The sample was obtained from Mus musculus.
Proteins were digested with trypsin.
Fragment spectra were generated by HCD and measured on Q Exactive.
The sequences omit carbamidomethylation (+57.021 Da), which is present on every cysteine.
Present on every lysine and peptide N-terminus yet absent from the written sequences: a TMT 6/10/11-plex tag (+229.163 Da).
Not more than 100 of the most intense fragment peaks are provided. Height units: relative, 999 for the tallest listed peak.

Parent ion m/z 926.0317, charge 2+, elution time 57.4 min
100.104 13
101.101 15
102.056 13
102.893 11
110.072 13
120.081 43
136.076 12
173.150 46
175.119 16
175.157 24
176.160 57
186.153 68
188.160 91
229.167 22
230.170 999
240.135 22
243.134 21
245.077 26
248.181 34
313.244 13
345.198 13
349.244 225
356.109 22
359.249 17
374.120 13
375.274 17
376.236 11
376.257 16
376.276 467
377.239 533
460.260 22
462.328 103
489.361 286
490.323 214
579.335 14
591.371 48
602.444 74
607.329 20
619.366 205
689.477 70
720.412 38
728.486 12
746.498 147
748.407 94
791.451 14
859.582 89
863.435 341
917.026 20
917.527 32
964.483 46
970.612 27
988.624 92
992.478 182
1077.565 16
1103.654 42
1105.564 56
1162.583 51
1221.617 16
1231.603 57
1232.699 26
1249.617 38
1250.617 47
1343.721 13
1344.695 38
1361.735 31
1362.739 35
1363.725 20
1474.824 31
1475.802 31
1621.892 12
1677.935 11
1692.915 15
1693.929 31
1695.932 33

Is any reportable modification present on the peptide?
Nope.

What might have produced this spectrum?
FIEEDELGSILK 99%

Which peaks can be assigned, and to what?
102.06 Imm-E
120.08 Imm-F
230.17 cleaved tag
243.13 int. IE
245.08 int. ED
349.24 a1
356.11 int. EED-H2O
359.25 y1-NH3
374.12 int. EED
376.28 y1
377.24 b1
462.33 a2
489.36 y2
490.32 b2
591.37 a3
602.44 y3
619.37 b3
689.48 y4
720.41 a4
728.49 y5-H2O
746.50 y5
748.41 b4
859.58 y6
863.44 b5
917.03 prec-H2O++
917.53 prec-H2O++ 13C
964.48 a6
970.61 y7-H2O
988.62 y7
992.48 b6
1077.57 a7
1103.65 y8
1105.56 b7
1162.58 b8
1221.62 a9
1231.60 b9-H2O
1232.70 y9
1249.62 b9
1250.62 b9 13C
1343.72 y10-H2O
1344.70 b10-H2O
1361.74 y10
1362.74 y10 13C
1474.82 y11

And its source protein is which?
Parvalbumin alpha (Pvalb, P32848), residues 58 to 69.

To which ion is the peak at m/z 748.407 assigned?
The signal at m/z 748.407 corresponds to b4, namely the first 4 residues (FIEE), charge 1+.

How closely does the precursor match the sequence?
The mass error is +2.5 ppm, as the calculated m/z is 926.0294.

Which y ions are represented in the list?
y1, y2, y3, y4, y5, y6, y7, y8, y9, y10 and y11.